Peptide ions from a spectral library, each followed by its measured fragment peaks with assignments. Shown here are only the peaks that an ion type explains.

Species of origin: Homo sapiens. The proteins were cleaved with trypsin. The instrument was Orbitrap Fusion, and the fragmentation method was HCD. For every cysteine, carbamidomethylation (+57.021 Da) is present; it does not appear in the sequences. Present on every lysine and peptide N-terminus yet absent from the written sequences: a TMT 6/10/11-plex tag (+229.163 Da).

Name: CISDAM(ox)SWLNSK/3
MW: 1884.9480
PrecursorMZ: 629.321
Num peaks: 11
159.092 58 imm W
230.170 100 cleaved tag
376.275 97 y1
463.310 21 y2
577.351 69 y3
690.436 35 y4
705.346 25 b4
776.376 33 b5
923.418 22 b6
992.434 22 b7-H2O
1010.448 17 b7
Confidence: very strong, 99%

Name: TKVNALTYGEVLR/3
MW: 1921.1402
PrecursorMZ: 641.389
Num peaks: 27
102.055 8 imm E
136.076 8 imm Y
175.119 47 y1
230.170 100 cleaved tag
271.177 12 y2-NH3
331.217 8 b1
344.741 15 b2^2+
387.271 17 y3
394.275 12 b3^2+
451.297 32 b4^2+
486.816 42 b5^2+
543.359 45 b6^2+
593.882 35 b7^2+
635.385 20 prec-H2O^3+
635.717 47 prec-NH3^3+
675.418 12 b8^2+
703.925 25 b9^2+
719.379 11 y6-NH3
736.401 23 y6
768.446 62 b10^2+
796.472 13 y12^2+
817.980 23 b11^2+
837.447 53 y7
950.535 13 y8
1021.567 15 y9
1135.612 15 y10
1234.682 8 y11
Confidence: very strong, 99%

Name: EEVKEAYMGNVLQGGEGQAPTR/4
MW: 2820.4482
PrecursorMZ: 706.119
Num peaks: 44
101.070 3 imm Q
102.054 1 imm E
104.053 3 imm M
136.076 4 imm Y
169.060 1 internal-GE-H2O
172.071 2 internal-GN
175.119 4 y1
186.086 2 internal-QG
187.071 3 internal-GE
230.170 7 cleaved tag
242.149 3 internal-LQ
244.092 2 internal-GGE
303.111 2 internal-MGN
356.192 3 y3-NH3
359.212 1 b1
373.219 10 y3
427.229 1 y4-NH3
444.256 8 y4
472.794 2 b4^2+
488.255 2 b2
491.738 6 y10-H2O^2+
500.745 1 y10^2+
537.318 6 b5^2+
572.316 2 y5
572.835 17 b6^2+
612.310 1 y6-NH3
629.336 16 y6
645.360 1 b7-H2O^2+
654.367 28 b7^2+
719.886 13 b8^2+
748.398 21 b9^2+
758.377 5 y7
805.419 100 b10^2+
815.399 13 y8
845.949 1 b11-H2O^2+
846.440 1 b11-NH3^2+
854.953 47 b11^2+
872.422 54 y9
911.495 11 b12^2+
975.529 3 b13^2+
982.467 4 y10-H2O
983.456 12 y10-NH3
1000.481 38 y10
1113.563 7 y11
Confidence: very strong, 99%

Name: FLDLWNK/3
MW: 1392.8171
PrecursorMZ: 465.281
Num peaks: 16
159.092 68 imm W
230.170 14 cleaved tag
330.189 4 y3-NH3^2+
349.243 2 a1
376.275 22 y1
377.239 8 b1
452.759 1 y5^2+
459.604 2 prec-NH3^3+
473.292 9 y2-NH3
490.319 67 b2
605.350 100 b3
659.371 3 y3-NH3
676.398 9 y3
690.439 6 a4
718.434 37 b4
904.513 1 b5
Confidence: very strong, 99%

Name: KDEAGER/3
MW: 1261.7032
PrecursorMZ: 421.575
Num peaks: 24
102.055 8 imm E
112.087 17 imm R-NH3
158.092 17 y1-NH3
175.119 100 y1
230.170 38 cleaved tag
287.135 5 y2-NH3
294.218 6 b1^2+
304.161 8 y2
351.731 69 b2^2+
407.247 8 b3-H2O^2+
415.572 6 prec-H2O^3+
415.904 6 prec-NH3^3+
416.254 43 b3^2+
432.220 19 y4
471.277 3 b5-H2O^2+
471.769 6 b5-NH3^2+
480.282 40 b5^2+
535.797 4 b6-H2O^2+
536.294 7 b6-NH3^2+
543.251 8 y5-H2O
544.805 48 b6^2+
561.263 52 y5
659.264 4 y6-NH3
676.292 14 y6
Confidence: strong, 95%